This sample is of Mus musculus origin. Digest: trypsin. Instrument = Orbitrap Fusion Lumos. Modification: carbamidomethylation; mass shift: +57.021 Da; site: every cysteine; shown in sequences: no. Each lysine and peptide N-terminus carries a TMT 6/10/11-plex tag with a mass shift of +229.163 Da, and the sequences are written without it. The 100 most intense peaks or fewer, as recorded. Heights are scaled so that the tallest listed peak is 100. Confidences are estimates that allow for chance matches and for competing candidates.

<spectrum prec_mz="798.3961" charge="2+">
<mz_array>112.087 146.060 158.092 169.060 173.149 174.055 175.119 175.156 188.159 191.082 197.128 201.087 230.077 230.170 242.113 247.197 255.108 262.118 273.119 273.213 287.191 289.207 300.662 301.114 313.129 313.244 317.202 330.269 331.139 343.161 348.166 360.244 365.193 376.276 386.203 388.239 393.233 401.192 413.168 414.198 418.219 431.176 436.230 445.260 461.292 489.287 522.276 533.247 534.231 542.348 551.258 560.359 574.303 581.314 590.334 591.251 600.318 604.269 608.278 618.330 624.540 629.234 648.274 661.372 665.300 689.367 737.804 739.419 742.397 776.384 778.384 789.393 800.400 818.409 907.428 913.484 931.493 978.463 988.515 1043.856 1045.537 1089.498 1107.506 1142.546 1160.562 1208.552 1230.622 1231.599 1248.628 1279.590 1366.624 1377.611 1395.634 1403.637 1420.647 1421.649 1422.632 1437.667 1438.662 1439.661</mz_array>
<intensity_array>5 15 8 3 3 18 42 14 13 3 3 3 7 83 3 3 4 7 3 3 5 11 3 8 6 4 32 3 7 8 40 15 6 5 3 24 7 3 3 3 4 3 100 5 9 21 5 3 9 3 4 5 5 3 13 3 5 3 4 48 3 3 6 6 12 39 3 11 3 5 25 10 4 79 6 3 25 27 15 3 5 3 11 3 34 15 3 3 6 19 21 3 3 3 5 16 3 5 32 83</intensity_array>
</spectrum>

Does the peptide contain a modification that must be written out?
Yes, list oxidation to kynurenine on W12.

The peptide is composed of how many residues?
Length: 13 residues.

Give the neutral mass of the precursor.
By the relation M = (m/z − 1.00728) × 2, M is 1594.778 Da.

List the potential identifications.
SATEAELGGDAW(kyn)R
Chance of being right: 90%
Other possibilities: n/a

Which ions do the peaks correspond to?
y3 = 436.23, whole tag = 230.17, b6 = 818.41, b4 = 618.33, y1 = 175.12, y2-NH3 = 348.17, b5 = 689.37, b10 = 1160.56, b1 = 317.20, y9 = 978.46, b7 = 931.49, y7 = 778.38, b2 = 388.24, b3 = 489.29, y12 = 1279.59, y11 = 1208.55, b8 = 988.52, a2 = 360.24, a4 = 590.33, y6 = 665.30, a1 = 289.21, y10 = 1107.51, prec-H2O 2+ = 789.39, a3 = 461.29, y4-NH3 = 534.23, int LGGD = 343.16, int GGDA = 301.11, y1-NH3 = 158.09, int AW(kyn) = 262.12, int GGD = 230.08, y6-NH3 = 648.27, y2 = 365.19, y8 = 907.43, a5 = 661.37, b9 = 1045.54, b4-H2O = 600.32, imm(R-NH3) = 112.09, y5 = 608.28, b6-H2O = 800.40, y3-H2O = 418.22, y4 = 551.26, b11 = 1231.60, b7-H2O = 913.48, y4-H2O = 533.25, y10-H2O = 1089.50, b10-H2O = 1142.55, int TEAE = 431.18, y5-NH3 = 591.25, int EA = 201.09

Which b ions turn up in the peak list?
b1, b2, b3, b4, b5, b6, b7, b8, b9, b10 and b11.

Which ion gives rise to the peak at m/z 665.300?
At m/z 665.300: y6, corresponding to the last 6 residues (GGDAWR), charge 1+.